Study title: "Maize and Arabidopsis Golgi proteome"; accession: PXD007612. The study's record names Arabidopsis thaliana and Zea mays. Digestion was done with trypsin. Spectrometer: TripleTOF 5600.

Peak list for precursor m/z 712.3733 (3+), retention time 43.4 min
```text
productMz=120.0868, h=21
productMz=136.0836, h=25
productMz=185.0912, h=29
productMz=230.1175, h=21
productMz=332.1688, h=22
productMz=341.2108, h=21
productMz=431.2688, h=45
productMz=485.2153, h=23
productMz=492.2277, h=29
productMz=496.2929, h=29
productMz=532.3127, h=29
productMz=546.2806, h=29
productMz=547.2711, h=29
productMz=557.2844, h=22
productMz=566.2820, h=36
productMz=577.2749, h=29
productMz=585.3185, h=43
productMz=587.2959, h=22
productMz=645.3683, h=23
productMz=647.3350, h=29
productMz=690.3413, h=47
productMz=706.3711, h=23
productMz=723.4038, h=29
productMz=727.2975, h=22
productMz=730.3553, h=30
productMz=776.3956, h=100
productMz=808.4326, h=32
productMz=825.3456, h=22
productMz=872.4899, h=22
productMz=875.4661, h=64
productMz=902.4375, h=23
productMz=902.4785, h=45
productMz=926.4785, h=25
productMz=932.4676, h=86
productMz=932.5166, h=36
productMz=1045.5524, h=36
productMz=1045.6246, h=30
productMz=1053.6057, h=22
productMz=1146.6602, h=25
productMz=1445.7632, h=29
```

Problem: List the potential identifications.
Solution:
1) SPFTSGIGLETLGVETDKAGR, 99%

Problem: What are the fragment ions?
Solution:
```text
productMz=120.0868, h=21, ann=unassigned
productMz=136.0836, h=25, ann=unassigned
productMz=185.0912, h=29, ann=b2+
productMz=230.1175, h=21, ann=unassigned
productMz=332.1688, h=22, ann=b3+
productMz=341.2108, h=21, ann=int(GIGL)
productMz=431.2688, h=45, ann=y4+
productMz=485.2153, h=23, ann=unassigned
productMz=492.2277, h=29, ann=unassigned
productMz=496.2929, h=29, ann=unassigned
productMz=532.3127, h=29, ann=unassigned
productMz=546.2806, h=29, ann=y5+
productMz=547.2711, h=29, ann=unassigned
productMz=557.2844, h=22, ann=unassigned
productMz=566.2820, h=36, ann=unassigned
productMz=577.2749, h=29, ann=b6+
productMz=585.3185, h=43, ann=unassigned
productMz=587.2959, h=22, ann=unassigned
productMz=645.3683, h=23, ann=unassigned
productMz=647.3350, h=29, ann=y6+
productMz=690.3413, h=47, ann=b7+
productMz=706.3711, h=23, ann=precursor-H2O+++
productMz=723.4038, h=29, ann=y14++
productMz=727.2975, h=22, ann=unassigned
productMz=730.3553, h=30, ann=unassigned
productMz=776.3956, h=100, ann=y7+
productMz=808.4326, h=32, ann=y16++
productMz=825.3456, h=22, ann=unassigned
productMz=872.4899, h=22, ann=unassigned
productMz=875.4661, h=64, ann=y8+
productMz=902.4375, h=23, ann=unassigned
productMz=902.4785, h=45, ann=y18++
productMz=926.4785, h=25, ann=unassigned
productMz=932.4676, h=86, ann=y9+
productMz=932.5166, h=36, ann=unassigned
productMz=1045.5524, h=36, ann=y10+
productMz=1045.6246, h=30, ann=unassigned
productMz=1053.6057, h=22, ann=unassigned
productMz=1146.6602, h=25, ann=unassigned
productMz=1445.7632, h=29, ann=y14+
```